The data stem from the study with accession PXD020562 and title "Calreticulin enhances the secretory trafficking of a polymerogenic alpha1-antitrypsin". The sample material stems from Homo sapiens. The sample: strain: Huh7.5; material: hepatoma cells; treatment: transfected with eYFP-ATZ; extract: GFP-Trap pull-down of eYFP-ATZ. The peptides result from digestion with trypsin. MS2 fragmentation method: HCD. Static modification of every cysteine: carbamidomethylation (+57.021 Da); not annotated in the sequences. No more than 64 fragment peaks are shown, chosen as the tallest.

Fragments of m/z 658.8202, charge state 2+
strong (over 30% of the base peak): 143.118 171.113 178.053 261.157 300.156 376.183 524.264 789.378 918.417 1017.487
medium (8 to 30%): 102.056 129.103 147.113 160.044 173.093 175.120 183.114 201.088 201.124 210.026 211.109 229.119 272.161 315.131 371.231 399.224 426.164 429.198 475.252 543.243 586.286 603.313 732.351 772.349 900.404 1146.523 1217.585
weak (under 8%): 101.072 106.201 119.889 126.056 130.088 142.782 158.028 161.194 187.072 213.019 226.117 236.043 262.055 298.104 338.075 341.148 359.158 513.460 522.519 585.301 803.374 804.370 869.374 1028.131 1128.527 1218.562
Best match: VAEVEGEQVDNK - 99%
Precursor mass error: +0.2 ppm; Cleavages seen: 10 of 11; Source protein: Mitochondrial proton/calcium exchanger protein (LETM1, O95202); Residues the ladder does not order: V1-A2
Assigned peaks: 147.113 -> y1; 261.157 -> y2; 376.183 -> y3; 475.252 -> y4; 603.313 -> y5; 732.351 -> y6; 789.378 -> y7; 918.417 -> y8; 1017.487 -> y9; 1146.523 -> y10; 171.113 -> b2; 300.156 -> b3; 399.224 -> b4; 129.103 -> y1-H2O; 130.088 -> y1-NH3; 359.158 -> y3-NH3; 585.301 -> y5-H2O; 586.286 -> y5-NH3; 772.349 -> y7-NH3; 900.404 -> y8-H2O; 1128.527 -> y10-H2O; 143.118 -> a2; 272.161 -> a3; 371.231 -> a4; 173.093 -> internal AE-CO; 187.072 -> internal EG; 201.088 -> internal AE; 201.124 -> internal EV-CO; 211.109 -> internal EV-H2O; 229.119 -> internal EV; 315.131 -> internal GEQ; 429.198 -> internal AEVE; 101.072 -> Imm-Q; 102.056 -> Imm-E